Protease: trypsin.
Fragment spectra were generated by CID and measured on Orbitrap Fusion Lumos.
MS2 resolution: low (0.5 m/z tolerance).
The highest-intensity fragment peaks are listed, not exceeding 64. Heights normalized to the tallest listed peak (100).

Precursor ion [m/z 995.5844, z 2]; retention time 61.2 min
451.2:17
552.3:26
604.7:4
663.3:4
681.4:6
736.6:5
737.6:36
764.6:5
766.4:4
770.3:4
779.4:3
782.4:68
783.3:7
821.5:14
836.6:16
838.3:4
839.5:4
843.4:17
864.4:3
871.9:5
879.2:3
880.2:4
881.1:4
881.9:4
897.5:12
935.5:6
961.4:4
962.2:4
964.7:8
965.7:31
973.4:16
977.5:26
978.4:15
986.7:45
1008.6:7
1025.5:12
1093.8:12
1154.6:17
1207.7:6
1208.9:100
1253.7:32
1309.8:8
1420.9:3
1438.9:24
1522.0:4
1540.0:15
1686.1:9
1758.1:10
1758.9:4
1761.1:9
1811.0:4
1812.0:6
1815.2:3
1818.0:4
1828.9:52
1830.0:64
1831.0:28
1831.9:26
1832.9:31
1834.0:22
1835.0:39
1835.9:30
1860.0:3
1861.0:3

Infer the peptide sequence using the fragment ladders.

Given a precursor m/z of 995.5844 and a charge of 2+, the neutral mass equals 1989.154 Da.

The y-ion series, read from the C-terminus, with a start of 19.018 (water plus a proton):
y1 451.2: +432.2 = K(+304.21)
y2 552.3: +101.1 = T
y3 681.4: +129.1 = E
y4 782.4: +101.0 = T
y5 897.5: +115.1 = D
y6 1025.5: +128.0 = Q
y7 1154.6: +129.1 = E
y8 1253.7: +99.1 = V
MH+ exceeds the last y ion by 736.5, corresponding to K(+304.21) with the terminal +304.21

In the b series, reading runs from the N-terminus and begins at a proton (1.007):
b1 737.6: +736.6 = K(+304.21) with the terminal +304.21
b2 836.6: +99.0 = V
b3 965.7: +129.1 = E
b4 1093.8: +128.1 = Q
b5 1208.9: +115.1 = D
b6 1309.8: +100.9 = T
b7 1438.9: +129.1 = E
b8 1540.0: +101.1 = T
Remaining mass between the last b ion and MH+ - H2O: 432.2 = K(+304.21)

Match = (+304.21)-K(+304.21)VEQDTETK(+304.21), mass (calc.) = 1989.156 Da.

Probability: 0.99
Fragment assignments: 451.2: y1; 552.3: y2; 663.3: y3-H2O; 681.4: y3; 737.6: b1; 764.6: y4-H2O; 782.4: y4; 783.3: y4 isotope; 836.6: b2; 897.5: y5; 965.7: b3; 986.7: prec-H2O++; 1008.6: y6-NH3; 1025.5: y6; 1093.8: b4; 1154.6: y7; 1208.9: b5; 1253.7: y8; 1309.8: b6; 1420.9: b7-H2O; 1438.9: b7; 1522.0: b8-H2O; 1540.0: b8